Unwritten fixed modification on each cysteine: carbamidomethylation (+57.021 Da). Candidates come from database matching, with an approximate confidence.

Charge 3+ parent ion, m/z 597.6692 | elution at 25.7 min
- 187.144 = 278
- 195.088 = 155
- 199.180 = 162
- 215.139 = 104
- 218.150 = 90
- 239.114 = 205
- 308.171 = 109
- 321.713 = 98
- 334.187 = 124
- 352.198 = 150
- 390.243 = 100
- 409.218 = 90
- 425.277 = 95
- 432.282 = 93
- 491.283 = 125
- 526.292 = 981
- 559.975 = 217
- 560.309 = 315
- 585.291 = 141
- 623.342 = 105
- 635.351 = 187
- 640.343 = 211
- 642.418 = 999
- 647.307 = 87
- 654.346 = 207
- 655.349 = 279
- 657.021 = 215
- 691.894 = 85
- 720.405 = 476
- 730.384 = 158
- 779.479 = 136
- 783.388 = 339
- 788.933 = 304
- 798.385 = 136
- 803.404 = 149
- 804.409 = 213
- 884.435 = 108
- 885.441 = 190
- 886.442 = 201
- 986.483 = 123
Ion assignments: 218.150 [y2]; 432.282 [y3]; 642.418 [y5]; 321.713 [y5^2+]; 779.479 [y6]; 390.243 [y6^2+]; 635.351 [y10^2+]; 691.894 [y11^2+]; 720.405 [y12^2+]; 788.933 [y13^2+]; 526.292 [y13^3+]; 559.975 [y14^3+]; 215.139 [b2]; 352.198 [b3]; 409.218 [b4]; 334.187 [b3-H2O]; 187.144 [a2]; 308.171 [internal HGL]; 425.277 [internal PLK(hib)]; 560.309 [y14^3+ iso1]
Ranked matches:
- ITHGLFQNTHPLK(hib)AK: 0.85
- ITHGLFQNTHPLKAK(hib): 0.05
Modifications: hydroxyisobutyrylation on K13
Calculated monoisotopic mass: 1789.9839 Da
Error: +1.0 ppm
Bond coverage: 9 of 14
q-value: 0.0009
Precursor neutral mass: 1789.986 Da
Residues whose order the peaks leave open: F6-T9, P11-L12, A14-K15

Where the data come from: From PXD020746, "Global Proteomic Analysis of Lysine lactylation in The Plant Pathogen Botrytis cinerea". Sample conditions: organism: Botrytis cinerea; strain: B05.10; material: mycelium; genotype: wild type; medium: YEPD; extract: anti-lactyllysine enriched tryptic peptides. The protease used was trypsin. The spectra come from Q Exactive HF, and fragmentation was by HCD.